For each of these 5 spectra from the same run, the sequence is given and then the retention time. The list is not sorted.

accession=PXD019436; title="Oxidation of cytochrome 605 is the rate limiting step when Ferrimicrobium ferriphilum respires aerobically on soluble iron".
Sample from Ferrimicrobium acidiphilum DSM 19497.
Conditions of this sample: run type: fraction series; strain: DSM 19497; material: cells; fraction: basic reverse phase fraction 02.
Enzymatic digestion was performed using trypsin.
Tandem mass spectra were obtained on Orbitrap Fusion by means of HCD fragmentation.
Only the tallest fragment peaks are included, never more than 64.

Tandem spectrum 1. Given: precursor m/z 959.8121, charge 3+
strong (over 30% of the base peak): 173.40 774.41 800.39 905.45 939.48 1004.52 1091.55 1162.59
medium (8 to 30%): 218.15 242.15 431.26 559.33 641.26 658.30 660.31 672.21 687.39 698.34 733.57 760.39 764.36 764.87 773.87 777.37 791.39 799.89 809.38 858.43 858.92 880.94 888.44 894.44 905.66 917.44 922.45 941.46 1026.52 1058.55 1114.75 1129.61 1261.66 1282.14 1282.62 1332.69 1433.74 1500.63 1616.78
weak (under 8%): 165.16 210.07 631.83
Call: GAIGMNNPAISGPTYTAVASVMSQQGGVAK [very strong]
Ion assignments:
218.15  y2
242.15  b3
431.26  y5
559.33  y6
641.26  b7-NH3
658.30  b7
687.39  y7
774.41  y8
888.44  y9-NH3
905.45  y9
922.45  b10-NH3
939.48  b10
1004.52  y10
1026.52  b11
1091.55  y11
1162.59  y12
1261.66  y13
1332.69  y14
1433.74  y15
1616.78  b17
RT (min): 42.5

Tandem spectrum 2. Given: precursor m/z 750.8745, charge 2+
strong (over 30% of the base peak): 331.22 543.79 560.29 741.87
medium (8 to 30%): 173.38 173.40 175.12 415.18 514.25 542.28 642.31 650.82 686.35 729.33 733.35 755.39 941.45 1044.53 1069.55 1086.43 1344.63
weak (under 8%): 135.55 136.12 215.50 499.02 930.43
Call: EAVDVQIADGGDRR [very strong]
Ion assignments:
175.12  y1
331.22  y2
415.18  b4
514.25  b5
542.28  y5-H2O
543.79  y10²⁺
560.29  y5
642.31  b6
686.35  y13²⁺
729.33  y7-NH3
741.87  precursor-H2O²⁺
755.39  b7
941.45  b9
RT (min): 25.9

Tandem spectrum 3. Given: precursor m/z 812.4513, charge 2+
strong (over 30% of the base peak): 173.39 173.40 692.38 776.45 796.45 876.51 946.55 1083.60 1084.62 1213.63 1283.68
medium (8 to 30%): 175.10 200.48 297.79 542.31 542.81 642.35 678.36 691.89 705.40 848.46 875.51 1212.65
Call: AGIVAEHAVAFALAQR [very strong]
Ion assignments:
542.31  y10²⁺
542.81  y10²⁺ M+1
642.35  y12²⁺
678.36  b7
691.89  y13²⁺
692.38  y13²⁺ M+1
705.40  y6
776.45  y7
848.46  b9
875.51  y8
946.55  y9
1083.60  y10
1212.65  y11
1283.68  y12
RT (min): 38.4

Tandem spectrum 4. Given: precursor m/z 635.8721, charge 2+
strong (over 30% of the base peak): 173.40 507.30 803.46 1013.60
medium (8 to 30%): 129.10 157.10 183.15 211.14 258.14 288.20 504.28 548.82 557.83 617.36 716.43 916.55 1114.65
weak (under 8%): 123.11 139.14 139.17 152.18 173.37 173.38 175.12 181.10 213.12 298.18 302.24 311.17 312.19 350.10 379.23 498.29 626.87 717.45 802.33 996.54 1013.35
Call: GVTPLSVLSELR [very strong]
Ion assignments:
129.10  a2
157.10  b2
175.12  y1
183.15  int PL-CO
211.14  int PL
258.14  b3
288.20  y2
298.18  int VTP
312.19  int TPL
498.29  y9-H2O²⁺
504.28  y4
507.30  y9²⁺
548.82  y10-H2O²⁺
557.83  y10²⁺
617.36  y5
626.87  precursor-H2O²⁺
716.43  y6
803.46  y7
916.55  y8
1013.60  y9
1114.65  y10
RT (min): 46.7

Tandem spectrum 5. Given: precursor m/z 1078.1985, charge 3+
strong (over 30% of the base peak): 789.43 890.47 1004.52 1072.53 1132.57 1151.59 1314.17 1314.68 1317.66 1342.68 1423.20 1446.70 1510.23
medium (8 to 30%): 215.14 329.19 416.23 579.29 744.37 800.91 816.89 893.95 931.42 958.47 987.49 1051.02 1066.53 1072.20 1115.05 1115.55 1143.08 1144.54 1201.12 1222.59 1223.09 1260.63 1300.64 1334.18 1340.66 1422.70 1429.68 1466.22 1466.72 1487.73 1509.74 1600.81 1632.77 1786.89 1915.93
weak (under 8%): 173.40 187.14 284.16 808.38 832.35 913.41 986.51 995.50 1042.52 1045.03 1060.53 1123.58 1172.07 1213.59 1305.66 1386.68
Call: LTSSC[+57.0215]GPEVGRPVFLWEGQQNTPLYSGPR [very strong]
Ion assignments:
187.14  a2
215.14  b2
284.16  b3-H2O
329.19  y3
416.23  y4
579.29  y5
744.37  b14²⁺
789.43  y7
800.91  b15²⁺
808.38  y14-NH3²⁺
816.89  y14²⁺
832.35  b8
890.47  y8
893.95  b16²⁺
913.41  b9-H2O
931.42  b9
958.47  b17²⁺
986.51  y9-H2O
987.49  y9-NH3
1004.52  y9
1045.03  y18²⁺
1051.02  b19²⁺
1072.20  precursor-H2O³⁺
1072.53  precursor-NH3³⁺
1115.05  b20²⁺
1115.55  y10-NH3
1132.57  y10
1143.08  y20-NH3²⁺
1144.54  b11
1151.59  y20²⁺
1172.07  b21²⁺
1201.12  y21²⁺
1213.59  b22-H2O²⁺
1222.59  b22²⁺
1223.09  b22²⁺ M+1
1260.63  y11
1300.64  y12-NH3
1305.66  y23-NH3²⁺
1314.17  y23²⁺
1314.68  y23²⁺ M+1
1317.66  y12
1334.18  y24-NH3²⁺
1340.66  b13
1342.68  y24²⁺
1422.70  y25²⁺
1423.20  y25²⁺ M+1
1429.68  y13-NH3
1446.70  y13
1466.22  y26²⁺
1466.72  y26²⁺ M+1
1487.73  b14
1509.74  y27²⁺
1510.23  y27²⁺ M+1
1600.81  b15
1632.77  y14
1786.89  b16
1915.93  b17
RT (min): 41.7